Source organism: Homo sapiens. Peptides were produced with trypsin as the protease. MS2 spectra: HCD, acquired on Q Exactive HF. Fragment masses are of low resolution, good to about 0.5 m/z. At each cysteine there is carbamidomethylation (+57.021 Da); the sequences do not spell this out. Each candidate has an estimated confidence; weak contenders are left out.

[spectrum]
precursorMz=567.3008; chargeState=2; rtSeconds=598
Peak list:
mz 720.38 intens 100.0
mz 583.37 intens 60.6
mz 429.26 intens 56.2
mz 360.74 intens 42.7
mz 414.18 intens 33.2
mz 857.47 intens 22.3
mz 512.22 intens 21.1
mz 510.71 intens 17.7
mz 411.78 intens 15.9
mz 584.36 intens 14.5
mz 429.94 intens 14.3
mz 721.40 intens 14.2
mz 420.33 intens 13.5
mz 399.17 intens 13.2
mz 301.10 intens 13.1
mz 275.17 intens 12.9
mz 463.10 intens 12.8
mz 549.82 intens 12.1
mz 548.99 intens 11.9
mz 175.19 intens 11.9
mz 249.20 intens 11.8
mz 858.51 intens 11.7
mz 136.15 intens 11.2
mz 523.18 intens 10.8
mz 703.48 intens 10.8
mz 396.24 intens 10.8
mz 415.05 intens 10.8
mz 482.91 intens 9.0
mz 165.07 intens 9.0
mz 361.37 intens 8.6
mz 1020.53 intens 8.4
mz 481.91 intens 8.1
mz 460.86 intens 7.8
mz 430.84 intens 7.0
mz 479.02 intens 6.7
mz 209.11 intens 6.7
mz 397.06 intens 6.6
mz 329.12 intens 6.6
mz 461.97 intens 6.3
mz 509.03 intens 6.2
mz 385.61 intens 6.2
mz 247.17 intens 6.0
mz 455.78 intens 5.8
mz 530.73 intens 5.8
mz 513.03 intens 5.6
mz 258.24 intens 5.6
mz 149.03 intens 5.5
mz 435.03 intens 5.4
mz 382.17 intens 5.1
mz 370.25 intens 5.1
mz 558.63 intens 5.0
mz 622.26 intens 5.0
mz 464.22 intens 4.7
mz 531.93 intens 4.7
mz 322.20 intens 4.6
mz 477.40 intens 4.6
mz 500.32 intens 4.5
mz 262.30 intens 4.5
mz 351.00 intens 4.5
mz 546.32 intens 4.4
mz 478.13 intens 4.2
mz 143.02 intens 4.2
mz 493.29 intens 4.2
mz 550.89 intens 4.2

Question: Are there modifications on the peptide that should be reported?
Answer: Nope.

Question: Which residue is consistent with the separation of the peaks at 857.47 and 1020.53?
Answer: The separation is 163.06, consistent with tyrosine (Y) at residue mass 163.06.

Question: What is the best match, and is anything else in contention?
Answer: IYHHALHSR, confident, 99%

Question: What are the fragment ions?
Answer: 136.15 imm. Y, 175.19 y1, 249.20 a2, 360.74 y6++, 382.17 y3-NH3, 396.24 b3-H2O, 399.17 y3, 414.18 b3, 415.05 b3 iso1, 420.33 y7-H2O++, 429.26 y7++, 510.71 y8++, 512.22 y4, 513.03 y4 iso1, 583.37 y5, 584.36 y5 iso1, 622.26 b5, 720.38 y6, 721.40 y6 iso1, 857.47 y7, 858.51 y7 iso1, 1020.53 y8

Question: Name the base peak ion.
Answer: m/z 720.38 is labelled y6, which refers to the last 6 residues (HALHSR), charge 1+.

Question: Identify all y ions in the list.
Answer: y1, y3, y4, y5, y6, y7 and y8.